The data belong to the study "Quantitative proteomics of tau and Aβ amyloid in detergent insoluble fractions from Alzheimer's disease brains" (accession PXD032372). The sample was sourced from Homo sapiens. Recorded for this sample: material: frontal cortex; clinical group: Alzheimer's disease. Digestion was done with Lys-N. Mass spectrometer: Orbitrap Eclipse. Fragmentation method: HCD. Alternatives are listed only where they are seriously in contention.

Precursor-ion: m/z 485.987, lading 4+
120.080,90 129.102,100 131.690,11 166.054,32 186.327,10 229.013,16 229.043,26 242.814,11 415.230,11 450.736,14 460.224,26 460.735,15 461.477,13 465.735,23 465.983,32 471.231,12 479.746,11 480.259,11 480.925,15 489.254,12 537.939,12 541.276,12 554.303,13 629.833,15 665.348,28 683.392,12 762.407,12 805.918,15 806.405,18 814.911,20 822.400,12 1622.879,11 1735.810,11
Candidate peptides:
#1 KVRDTTQEPC(cam)GRLSFM(ox) [fairly confident]
Elemental formula: C80H133N25O27S2
Theoretical neutral mass: 1939.9244 Da
Matched intensity: 32%
Bond coverage: 4 of 15
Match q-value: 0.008
Neutral mass: 1939.919 Da
Residues whose order the peaks leave open: K1-Q7, P9-S14
Interpreted peaks: 120.080 (F immonium), 166.054 (y1), 415.230 (b7(2+)), 471.231 (b8-17(2+)), 479.746 (b8(2+)), 683.392 (b6-18), 805.918 (b14-18(2+)), 806.405 (b14-17(2+)), 814.911 (b14(2+))